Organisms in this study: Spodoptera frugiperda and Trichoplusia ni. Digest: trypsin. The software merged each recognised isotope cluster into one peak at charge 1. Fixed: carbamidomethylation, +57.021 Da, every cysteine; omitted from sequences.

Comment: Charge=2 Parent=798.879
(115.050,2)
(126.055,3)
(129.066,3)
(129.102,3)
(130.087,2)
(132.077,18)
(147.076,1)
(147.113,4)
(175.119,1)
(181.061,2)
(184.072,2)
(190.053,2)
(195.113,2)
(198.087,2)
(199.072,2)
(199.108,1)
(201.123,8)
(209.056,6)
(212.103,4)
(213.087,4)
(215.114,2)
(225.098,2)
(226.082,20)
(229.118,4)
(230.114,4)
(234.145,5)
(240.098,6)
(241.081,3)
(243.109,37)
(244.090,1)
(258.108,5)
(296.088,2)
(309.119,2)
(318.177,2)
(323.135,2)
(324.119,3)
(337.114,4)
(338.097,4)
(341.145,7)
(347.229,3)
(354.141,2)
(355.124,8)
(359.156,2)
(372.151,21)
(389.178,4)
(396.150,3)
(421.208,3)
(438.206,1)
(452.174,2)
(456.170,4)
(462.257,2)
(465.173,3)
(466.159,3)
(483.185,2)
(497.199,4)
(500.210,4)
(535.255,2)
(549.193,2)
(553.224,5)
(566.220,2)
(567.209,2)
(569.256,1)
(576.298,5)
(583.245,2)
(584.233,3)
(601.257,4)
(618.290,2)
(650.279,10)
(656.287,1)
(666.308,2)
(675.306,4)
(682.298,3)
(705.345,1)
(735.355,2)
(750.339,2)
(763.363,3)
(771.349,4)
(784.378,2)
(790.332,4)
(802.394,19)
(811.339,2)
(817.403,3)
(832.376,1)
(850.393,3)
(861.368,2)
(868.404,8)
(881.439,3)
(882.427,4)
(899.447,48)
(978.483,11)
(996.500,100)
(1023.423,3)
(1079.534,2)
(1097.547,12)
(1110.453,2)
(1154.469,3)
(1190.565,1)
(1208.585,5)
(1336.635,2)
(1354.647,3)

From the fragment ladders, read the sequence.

Converting the precursor at m/z 798.879 (2+) to neutral mass gives 1595.743 Da.

y series read C-terminus first; origin at water plus a proton (19.018):
y1 147.113: +128.095 = K
y2 234.145: +87.032 = S
y3 347.229: +113.084 = L/I
y4 462.257: +115.028 = D
y5 576.298: +114.041 = N
y6 705.345: +129.047 = E
y7 802.394: +97.049 = P
y8 899.447: +97.053 = P
y9 996.500: +97.053 = P
y10 1097.547: +101.047 = T
y12 1354.647: +257.100 = a gap, perhaps A + W, or C(+57.02) + P, or E + Q
Interval from the last y ion to the full peptide (MH+): 242.10 = a gap, perhaps N + Q

b series | from N-terminus | start H+ (1.007):
b2 243.109: +242.102 = a gap, perhaps N + Q
b3 372.151: +129.042 = E
b4 500.210: +128.059 = Q
b5 601.257: +101.047 = T

These singly charged ions give only part of the sequence: {242.102}EQTPPPENDLSK. Mass does not tell L from I, so L stands for either.

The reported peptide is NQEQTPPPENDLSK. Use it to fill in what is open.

- NQ: calculated 242.102, observed 242.102
Peptide mass: 1595.743 Da (calculated).

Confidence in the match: very strong
Labelled peaks: 996.500: y9, 899.447: y8, 243.109: b2, 372.151: b3, 226.082: b2-NH3, 802.394: y7, 1097.547: y10, 978.483: y9-H2O, 650.279: internal PPPEND, 201.123: internal LS, 355.124: b3-NH3, 341.145: internal PEN, 240.098: internal QE-H2O, 576.298: y5, 258.108: internal QE, 553.224: internal PPEND, 1208.585: y11-NH3, 234.145: y2, 229.118: internal DL, 500.210: b4, 212.103: internal QT-H2O, 147.113: y1, 456.170: internal PEND, 230.114: internal QT, 882.427: y8-NH3, 601.257: b5, 129.102: y1-H2O, 584.233: b5-NH3, 1354.647: y12, 421.208: internal PPPE, 881.439: y8-H2O, 347.229: y3, 666.308: internal PPENDL, 354.141: b3-H2O, 483.185: b4-NH3, 323.135: internal PEN-H2O, 359.156: internal EQT, 130.087: y1-NH3, 784.378: y7-H2O, 1079.534: y10-H2O, 583.245: b5-H2O, 195.113: internal PP, 462.257: y4, 225.098: b2-H2O, 1336.635: y12-H2O, 215.114: a2, 569.256: internal PENDL, 199.108: internal TP, 656.287: internal PENDLS, 705.345: y6